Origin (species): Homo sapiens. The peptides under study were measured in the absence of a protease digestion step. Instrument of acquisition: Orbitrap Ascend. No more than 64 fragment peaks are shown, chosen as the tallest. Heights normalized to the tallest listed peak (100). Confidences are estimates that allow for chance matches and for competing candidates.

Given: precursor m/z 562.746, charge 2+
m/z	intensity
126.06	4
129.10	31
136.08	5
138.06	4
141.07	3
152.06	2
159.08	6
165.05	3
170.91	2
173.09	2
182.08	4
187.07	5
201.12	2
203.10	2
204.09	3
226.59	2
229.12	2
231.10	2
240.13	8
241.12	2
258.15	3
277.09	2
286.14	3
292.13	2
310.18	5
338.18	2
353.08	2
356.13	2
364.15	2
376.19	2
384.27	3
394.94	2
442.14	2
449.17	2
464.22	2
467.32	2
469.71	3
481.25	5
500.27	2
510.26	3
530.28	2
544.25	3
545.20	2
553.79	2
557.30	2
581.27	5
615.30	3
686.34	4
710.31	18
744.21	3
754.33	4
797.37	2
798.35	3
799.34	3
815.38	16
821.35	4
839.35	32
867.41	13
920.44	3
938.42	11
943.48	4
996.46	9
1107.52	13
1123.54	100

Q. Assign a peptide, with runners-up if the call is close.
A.
* GEVEENERY (prob. 99%)

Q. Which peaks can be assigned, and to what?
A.
* 136.08 = imm(Y)
* 159.08 = a2
* 182.08 = y1
* 187.07 = b2
* 258.15 = a3
* 286.14 = b3
* 338.18 = y2
* 469.71 = y7(2+)
* 581.27 = y4
* 710.31 = y5
* 821.35 = y6-H2O
* 839.35 = y6
* 938.42 = y7
Apparently also in the isolation window: KEIEDAEKY/2 at m/z 562.78, with y2 310.18, b4 500.27, y4 510.26, b5 615.30, b6 686.34, y6 754.33, b7 815.38, y7 867.41, b8 943.48, y8 996.46